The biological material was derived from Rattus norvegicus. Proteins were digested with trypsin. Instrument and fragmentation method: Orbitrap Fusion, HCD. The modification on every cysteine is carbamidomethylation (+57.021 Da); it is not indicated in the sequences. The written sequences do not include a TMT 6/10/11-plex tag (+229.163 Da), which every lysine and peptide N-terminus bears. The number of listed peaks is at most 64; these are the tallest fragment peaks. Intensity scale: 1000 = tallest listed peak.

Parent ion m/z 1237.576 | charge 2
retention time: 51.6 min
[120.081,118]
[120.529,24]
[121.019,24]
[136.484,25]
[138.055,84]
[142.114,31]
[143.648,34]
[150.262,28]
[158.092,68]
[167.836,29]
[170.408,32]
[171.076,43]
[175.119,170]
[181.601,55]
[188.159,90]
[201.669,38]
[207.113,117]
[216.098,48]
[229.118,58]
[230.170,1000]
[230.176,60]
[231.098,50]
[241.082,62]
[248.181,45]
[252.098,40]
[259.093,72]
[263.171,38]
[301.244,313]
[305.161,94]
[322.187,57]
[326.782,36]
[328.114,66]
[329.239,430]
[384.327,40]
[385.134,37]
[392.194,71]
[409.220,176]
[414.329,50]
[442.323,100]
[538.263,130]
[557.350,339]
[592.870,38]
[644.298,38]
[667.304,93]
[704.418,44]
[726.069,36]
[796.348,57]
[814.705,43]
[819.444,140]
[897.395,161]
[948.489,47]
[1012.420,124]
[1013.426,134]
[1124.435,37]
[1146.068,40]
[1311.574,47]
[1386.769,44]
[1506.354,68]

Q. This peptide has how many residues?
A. The peptide is 19 residues long.

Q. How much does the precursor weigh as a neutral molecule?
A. The value is 2473.137 Da, the product of (m/z − 1.00728) and 2.

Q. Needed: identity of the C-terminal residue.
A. R (arginine).

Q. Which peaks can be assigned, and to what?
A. [(175.119, "y1"), (322.187, "y2"), (409.220, "y3"), (538.263, "y4"), (667.304, "y5"), (796.348, "y6"), (897.395, "y7"), (1012.420, "y8"), (1311.574, "y11"), (329.239, "b1"), (442.323, "b2"), (557.350, "b3"), (704.418, "b4"), (819.444, "b5"), (948.489, "b6"), (158.092, "y1-17"), (305.161, "y2-17"), (392.194, "y3-17"), (301.244, "a1"), (414.329, "a2"), (216.098, "int NT"), (229.118, "int ID"), (231.098, "int TE"), (241.082, "int EE-18"), (259.093, "int EE"), (120.081, "Imm-F"), (230.170, "intact tag"), (1013.426, "y8+i")]

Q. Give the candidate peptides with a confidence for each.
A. VIDFDENTALDDTEEESFR, probability 99%

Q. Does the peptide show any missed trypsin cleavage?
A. No.